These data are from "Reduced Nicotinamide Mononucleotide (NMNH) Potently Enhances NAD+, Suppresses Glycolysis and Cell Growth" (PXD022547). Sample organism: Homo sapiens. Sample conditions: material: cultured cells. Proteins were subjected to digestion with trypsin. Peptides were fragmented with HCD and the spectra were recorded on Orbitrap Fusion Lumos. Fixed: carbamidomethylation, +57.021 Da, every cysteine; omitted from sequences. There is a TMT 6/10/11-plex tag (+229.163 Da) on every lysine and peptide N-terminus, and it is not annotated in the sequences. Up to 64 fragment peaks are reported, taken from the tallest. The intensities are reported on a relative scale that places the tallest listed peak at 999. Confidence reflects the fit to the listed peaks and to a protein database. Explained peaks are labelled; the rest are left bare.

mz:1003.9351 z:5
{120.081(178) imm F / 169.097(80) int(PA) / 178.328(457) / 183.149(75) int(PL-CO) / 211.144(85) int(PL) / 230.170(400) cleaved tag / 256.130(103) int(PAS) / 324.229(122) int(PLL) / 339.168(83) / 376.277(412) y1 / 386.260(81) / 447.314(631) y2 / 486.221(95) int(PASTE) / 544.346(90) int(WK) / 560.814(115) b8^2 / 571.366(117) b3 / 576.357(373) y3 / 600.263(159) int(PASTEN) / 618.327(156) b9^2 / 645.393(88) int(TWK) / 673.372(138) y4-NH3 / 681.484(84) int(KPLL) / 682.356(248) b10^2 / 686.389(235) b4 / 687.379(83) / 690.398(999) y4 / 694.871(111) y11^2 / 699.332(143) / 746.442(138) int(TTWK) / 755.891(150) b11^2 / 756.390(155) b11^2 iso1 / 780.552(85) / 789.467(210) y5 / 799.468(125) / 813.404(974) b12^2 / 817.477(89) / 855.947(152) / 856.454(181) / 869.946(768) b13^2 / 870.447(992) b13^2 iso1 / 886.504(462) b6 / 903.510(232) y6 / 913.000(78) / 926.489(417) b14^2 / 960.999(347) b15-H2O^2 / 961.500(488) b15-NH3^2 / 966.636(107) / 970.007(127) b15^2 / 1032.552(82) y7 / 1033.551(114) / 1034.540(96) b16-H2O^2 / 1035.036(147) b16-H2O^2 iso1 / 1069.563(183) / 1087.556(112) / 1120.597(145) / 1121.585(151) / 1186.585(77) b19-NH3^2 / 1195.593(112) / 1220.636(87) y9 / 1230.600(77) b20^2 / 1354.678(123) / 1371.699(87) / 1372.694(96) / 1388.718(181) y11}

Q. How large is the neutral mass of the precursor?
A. From (m/z − 1.00728) × 5 we get 5014.639 Da.

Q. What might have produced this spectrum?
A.
1. ILDDLSPHDQFDLISFSSEATTWKPLLVPASTENVNEAK 99%

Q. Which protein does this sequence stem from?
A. Inter-alpha-trypsin inhibitor heavy chain H4 (ITIH4, Q3T052, Bos taurus), residues 301 to 339.

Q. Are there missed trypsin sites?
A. No.

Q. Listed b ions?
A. b3, b4, b6, b8, b9, b10, b11, b12, b13, b14, b15 and b20.

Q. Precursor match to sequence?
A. The calculated m/z is 1003.9358, so the error is -0.7 ppm.